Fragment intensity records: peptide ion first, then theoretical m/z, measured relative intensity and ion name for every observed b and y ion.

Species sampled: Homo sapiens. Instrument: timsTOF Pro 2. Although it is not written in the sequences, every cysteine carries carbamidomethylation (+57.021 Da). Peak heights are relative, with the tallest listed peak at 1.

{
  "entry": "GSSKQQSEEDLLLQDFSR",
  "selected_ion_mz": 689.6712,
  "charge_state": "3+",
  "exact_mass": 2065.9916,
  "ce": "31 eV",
  "mz": [878.473,383.198,652.305,538.728,765.389,1189.533,790.384,616.305,708.354,409.219,524.246,1106.584,595.270,488.246,1076.449,1302.617,991.557,481.215,262.151,326.656,651.812,1235.627,1415.701,832.380],
  "intensity": [1.000,0.900,0.878,0.745,0.733,0.722,0.678,0.600,0.600,0.578,0.556,0.500,0.478,0.367,0.355,0.300,0.289,0.278,0.267,0.267,0.244,0.133,0.133,0.111],
  "label": ["y_7","y_6++","y_5","b_10++","y_6","b_11","y_13++","b_6","b_13++","y_3","y_4","y_9","b_11++","b_5","b_10","b_12","y_8","b_9++","y_2","y_5++","b_12++","y_10","b_13","b_8"]
}

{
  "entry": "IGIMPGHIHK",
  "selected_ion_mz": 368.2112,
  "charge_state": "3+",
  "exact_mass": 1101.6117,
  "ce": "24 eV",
  "mz": [688.389,410.231,344.698,534.315,284.172,397.256,591.336],
  "intensity": [1.000,0.590,0.380,0.350,0.300,0.300,0.250],
  "label": ["y_6","b_8++","y_6++","y_4","y_2","y_3","y_5"]
}

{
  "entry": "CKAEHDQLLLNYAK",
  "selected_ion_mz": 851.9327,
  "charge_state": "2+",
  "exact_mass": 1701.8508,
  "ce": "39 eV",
  "mz": [360.170,869.357,982.441,608.340,741.298,495.256,1077.594,1095.525,1322.652,626.271,1214.653,381.213,834.508,962.567,489.213,1208.609,289.133,721.424,1343.695,1414.733],
  "intensity": [1.000,0.659,0.602,0.591,0.500,0.455,0.443,0.420,0.386,0.295,0.295,0.273,0.261,0.250,0.148,0.136,0.125,0.114,0.114,0.114],
  "label": ["b_3","b_7","b_8","y_5","b_6","y_4","y_9","b_9","b_11","b_5","y_10","y_3","y_7","y_8","b_4","b_10","b_2","y_6","y_11","y_12"]
}

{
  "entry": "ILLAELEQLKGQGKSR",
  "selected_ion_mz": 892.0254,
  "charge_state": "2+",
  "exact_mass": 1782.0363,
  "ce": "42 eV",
  "mz": [411.297,1372.754,873.526,653.423,1001.585,1336.783,910.524,632.347,1243.712,575.326,1521.900,340.259,1130.628,390.246,447.267,1151.703,1556.875,1208.725,540.339,760.442,782.466],
  "intensity": [1.000,0.680,0.667,0.640,0.600,0.573,0.507,0.467,0.467,0.440,0.373,0.347,0.333,0.320,0.307,0.280,0.280,0.160,0.147,0.147,0.133],
  "label": ["b_4","y_12","y_8","b_6","y_9","b_12","b_8","y_6","y_11","y_5","b_14","b_3","y_10","y_3","y_4","b_10","y_14","b_11","b_5","y_7","b_7"]
}

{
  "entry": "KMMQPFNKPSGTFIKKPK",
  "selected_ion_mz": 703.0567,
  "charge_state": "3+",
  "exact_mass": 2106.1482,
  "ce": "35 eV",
  "mz": [932.502,868.455,760.508,615.882,1102.662,260.125,1005.501,746.438,1005.609,551.835,519.242,990.034,877.406,794.964,613.440,858.993,500.355,616.295,918.577],
  "intensity": [1.000,0.904,0.879,0.795,0.735,0.687,0.639,0.603,0.578,0.518,0.506,0.482,0.446,0.301,0.277,0.277,0.265,0.120,0.120],
  "label": ["b_16++","b_15++","y_6","y_11++","y_10","b_4++","b_8","y_13++","y_9","y_10++","b_4","y_17++","b_7","y_14++","y_5","y_15++","y_4","b_5","y_8"]
}